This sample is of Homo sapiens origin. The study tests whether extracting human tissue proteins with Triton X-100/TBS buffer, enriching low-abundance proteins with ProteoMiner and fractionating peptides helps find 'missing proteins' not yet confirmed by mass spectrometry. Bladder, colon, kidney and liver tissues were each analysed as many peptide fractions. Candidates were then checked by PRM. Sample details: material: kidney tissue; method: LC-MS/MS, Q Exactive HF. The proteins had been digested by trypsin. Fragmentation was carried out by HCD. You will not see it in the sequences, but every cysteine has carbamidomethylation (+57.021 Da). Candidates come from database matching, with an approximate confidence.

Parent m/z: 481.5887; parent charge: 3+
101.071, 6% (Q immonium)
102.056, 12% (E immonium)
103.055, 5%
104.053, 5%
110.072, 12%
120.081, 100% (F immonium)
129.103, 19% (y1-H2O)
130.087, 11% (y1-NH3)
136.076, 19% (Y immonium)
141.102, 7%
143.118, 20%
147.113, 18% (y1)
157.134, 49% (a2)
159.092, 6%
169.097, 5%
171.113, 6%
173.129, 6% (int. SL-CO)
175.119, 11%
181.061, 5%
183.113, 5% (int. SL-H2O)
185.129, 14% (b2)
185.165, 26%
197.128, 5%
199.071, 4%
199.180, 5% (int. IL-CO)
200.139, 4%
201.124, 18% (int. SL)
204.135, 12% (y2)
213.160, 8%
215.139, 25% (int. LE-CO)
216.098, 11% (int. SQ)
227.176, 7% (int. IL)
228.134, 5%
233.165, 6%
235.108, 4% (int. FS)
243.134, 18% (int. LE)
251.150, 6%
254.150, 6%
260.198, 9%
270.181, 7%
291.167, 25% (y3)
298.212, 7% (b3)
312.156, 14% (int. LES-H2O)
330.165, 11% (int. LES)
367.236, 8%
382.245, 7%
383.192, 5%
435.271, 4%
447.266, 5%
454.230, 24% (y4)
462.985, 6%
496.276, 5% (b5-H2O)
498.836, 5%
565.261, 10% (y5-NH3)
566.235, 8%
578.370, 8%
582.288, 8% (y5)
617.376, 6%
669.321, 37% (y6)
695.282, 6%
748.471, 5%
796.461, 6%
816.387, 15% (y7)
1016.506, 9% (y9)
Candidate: AILESLFSQYSGK (0.99)
Monoisotopic mass: 1441.7453 Da
Precursor error: -0.7 ppm
Share of listed intensity explained: 68%
Cleavages seen: 10 of 12
From protein: Zinc finger ZZ-type and EF-hand domain-containing protein 1 (ZZEF1, O43149)
Protein positions: 1007-1019
Organism: Homo sapiens